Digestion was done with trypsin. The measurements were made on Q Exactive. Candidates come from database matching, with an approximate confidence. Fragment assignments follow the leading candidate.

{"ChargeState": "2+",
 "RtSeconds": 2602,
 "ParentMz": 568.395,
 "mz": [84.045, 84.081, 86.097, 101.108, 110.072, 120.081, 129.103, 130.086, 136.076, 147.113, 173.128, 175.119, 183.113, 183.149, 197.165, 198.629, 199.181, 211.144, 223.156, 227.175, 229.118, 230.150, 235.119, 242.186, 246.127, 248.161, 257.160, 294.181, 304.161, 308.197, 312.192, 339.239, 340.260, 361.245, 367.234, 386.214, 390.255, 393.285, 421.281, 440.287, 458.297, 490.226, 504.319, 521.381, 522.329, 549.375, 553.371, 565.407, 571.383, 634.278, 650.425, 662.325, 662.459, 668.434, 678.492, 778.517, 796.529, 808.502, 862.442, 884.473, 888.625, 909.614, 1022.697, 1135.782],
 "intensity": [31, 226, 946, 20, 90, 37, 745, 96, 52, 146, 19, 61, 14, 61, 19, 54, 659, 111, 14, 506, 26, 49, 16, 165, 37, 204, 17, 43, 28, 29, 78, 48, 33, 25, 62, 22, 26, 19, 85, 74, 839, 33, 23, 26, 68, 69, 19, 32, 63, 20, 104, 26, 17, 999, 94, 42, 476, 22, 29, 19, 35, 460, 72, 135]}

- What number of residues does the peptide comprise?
  10 residues long.

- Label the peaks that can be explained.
  84.081,K-NH3 immonium
86.097,L/I immonium
101.108,K immonium
129.103,y1-H2O
130.086,y1-NH3
147.113,y1
183.149,int(PL-CO)
199.181,a2
211.144,int(PL)
227.175,b2
230.150,y2-H2O
242.186,int(IK)
248.161,y2
294.181,int(PLT-H2O)
308.197,int(PLP)
312.192,int(PLT)
339.239,int(IKP)
340.260,b3
361.245,y3
390.255,y7-NH3^2
421.281,int(PLPL)
440.287,y4-H2O
458.297,y4
522.329,int(PLPLT)
553.371,y5-H2O
565.407,b5
571.383,y5
650.425,y6-H2O
668.434,y6
678.492,b6
778.517,y7-H2O
796.529,y7
888.625,b8
909.614,y8
1022.697,y9
1135.782,precursor

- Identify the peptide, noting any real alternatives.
  #1 IIIKPLPLTK - very high, 99%

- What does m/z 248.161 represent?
  The signal at m/z 248.161 corresponds to y2, namely the last 2 residues (TK), charge 1+.